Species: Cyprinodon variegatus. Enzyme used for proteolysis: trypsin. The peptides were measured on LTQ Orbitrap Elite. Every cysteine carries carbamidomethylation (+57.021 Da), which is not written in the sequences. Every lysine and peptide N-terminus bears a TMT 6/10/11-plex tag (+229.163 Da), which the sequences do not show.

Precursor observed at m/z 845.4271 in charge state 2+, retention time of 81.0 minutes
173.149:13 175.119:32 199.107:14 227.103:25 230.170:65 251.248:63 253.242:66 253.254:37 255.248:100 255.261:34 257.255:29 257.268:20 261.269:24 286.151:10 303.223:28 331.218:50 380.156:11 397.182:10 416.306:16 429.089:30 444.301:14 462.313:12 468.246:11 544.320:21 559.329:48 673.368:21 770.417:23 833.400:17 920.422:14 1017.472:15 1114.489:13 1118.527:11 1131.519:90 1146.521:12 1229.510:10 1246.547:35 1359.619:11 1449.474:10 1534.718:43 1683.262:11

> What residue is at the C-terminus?
R, that is, arginine.

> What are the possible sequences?
TLN(deam)NCSPELQQR (firm, 99%)

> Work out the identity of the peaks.
y1 (175.119); internal PE-CO (199.107); internal PE (227.103); cleaved tag (230.170); y2-NH3 (286.151); a1 (303.223); b1 (331.218); a2 (416.306); b2 (444.301); internal PELQ (468.246); y4 (544.320); b3 (559.329); b4 (673.368); y6 (770.417); b5 (833.400); b6 (920.422); y9-NH3 (1114.489); a8 (1118.527); y9 (1131.519); b8 (1146.521); y10-NH3 (1229.510); y10 (1246.547); y11 (1359.619)

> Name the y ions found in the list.
y1, y4, y6, y9, y10 and y11.

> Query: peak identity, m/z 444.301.
m/z 444.301 represents b2, namely the first 2 residues (TL), charge 1+.

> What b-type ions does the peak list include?
b1, b2, b3, b4, b5, b6 and b8.